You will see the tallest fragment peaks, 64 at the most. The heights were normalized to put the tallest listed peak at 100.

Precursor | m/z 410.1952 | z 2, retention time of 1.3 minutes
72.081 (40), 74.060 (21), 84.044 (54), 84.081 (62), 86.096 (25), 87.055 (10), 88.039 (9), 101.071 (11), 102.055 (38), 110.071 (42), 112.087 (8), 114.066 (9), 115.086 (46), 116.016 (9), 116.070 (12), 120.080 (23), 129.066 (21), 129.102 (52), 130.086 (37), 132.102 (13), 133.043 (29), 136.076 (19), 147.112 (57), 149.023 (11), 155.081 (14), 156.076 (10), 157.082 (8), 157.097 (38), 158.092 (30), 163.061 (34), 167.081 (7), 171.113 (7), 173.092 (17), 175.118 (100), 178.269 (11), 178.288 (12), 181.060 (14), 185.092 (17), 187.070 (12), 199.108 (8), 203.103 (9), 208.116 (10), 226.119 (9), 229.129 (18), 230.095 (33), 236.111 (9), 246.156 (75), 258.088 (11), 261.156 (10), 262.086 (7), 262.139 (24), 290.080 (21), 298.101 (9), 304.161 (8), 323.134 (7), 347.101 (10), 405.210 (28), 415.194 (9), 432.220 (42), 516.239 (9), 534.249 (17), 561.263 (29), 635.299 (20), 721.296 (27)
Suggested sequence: SPTETER - almost certain
Modified residues: none; Formula: C32H54N10O15; Theoretical neutral mass: 818.3770 Da; Explained intensity: 27%; Bonds covered: 5 of 6; From protein: Protein S100-A11 (S100A11, P31949); Protein's organism: Homo sapiens; Measured neutral mass: 818.376 Da; Termini: one end was not made by the enzyme; Order not shown by the fragments: S1-P2
Interpreted peaks: y1 (175.118) | y2 (304.161) | y3 (405.210) | y4 (534.249) | y5 (635.299) | b2 (185.092) | y1-NH3 (158.092) | y4-H2O (516.239) | b2-H2O (167.081) | a2 (157.097) | imm T (74.060) | imm E-H2O (84.044) | imm E (102.055) | imm R-NH3 (112.087)

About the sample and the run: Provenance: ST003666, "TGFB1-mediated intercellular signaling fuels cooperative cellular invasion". The material is from Homo sapiens. Proteolytic enzyme: trypsin. Precursors were fragmented using HCD; instrument: Thermo Orbitrap Fusion Lumos Tribrid.